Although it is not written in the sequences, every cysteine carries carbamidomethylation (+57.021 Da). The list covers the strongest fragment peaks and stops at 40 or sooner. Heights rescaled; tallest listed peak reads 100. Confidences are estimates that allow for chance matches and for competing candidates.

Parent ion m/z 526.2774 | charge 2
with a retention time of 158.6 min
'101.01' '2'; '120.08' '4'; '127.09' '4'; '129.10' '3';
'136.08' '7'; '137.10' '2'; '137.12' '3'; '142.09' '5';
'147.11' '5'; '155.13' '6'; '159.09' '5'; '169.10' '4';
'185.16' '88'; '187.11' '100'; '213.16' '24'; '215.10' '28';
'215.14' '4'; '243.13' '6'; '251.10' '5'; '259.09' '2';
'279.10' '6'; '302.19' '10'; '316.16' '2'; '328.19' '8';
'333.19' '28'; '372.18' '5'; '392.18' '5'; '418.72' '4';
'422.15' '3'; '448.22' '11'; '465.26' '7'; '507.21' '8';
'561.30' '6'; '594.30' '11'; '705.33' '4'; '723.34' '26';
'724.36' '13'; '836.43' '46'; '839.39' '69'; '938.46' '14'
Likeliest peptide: LVDYIDWK
P(correct): 99%
Elemental formula: C51H74N10O14; Monoisotopic mass: 1050.5386 Da; Precursor mass error: +1.6 ppm; Share of listed intensity explained: 73%; Cleavages seen: 7 of 7; Protein match: Methionine synthase (MTR, Q99707); Position in protein: 969-976; Taxon: Homo sapiens; Order not shown by the fragments: none
Fragment annotation:
- y1, 147.11
- y2, 333.19
- y3, 448.22
- y4, 561.30
- y5, 724.36
- y6, 839.39
- y7, 938.46
- b2, 213.16
- b3, 328.19
- y1-H2O, 129.10
- y2-NH3, 316.16
- a2, 185.16
- internal VD-CO, 187.11
- internal VD, 215.10
- internal DY-CO, 251.10
- internal DY, 279.10
- internal DYI, 392.18
- internal DYID, 507.21
- imm(Y), 136.08
- imm(W), 159.09

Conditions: The sample comes from Homo sapiens. Experimental condition: material: cells; strain: 143B.TK- and its rho0 derivative (mixed); method: SILAC labelling, Q Exactive; silac mix: rho0 cells versus parental 143B.TK- cells; fraction: pH 4. Proteolysis was carried out with trypsin. The method of fragmentation was HCD.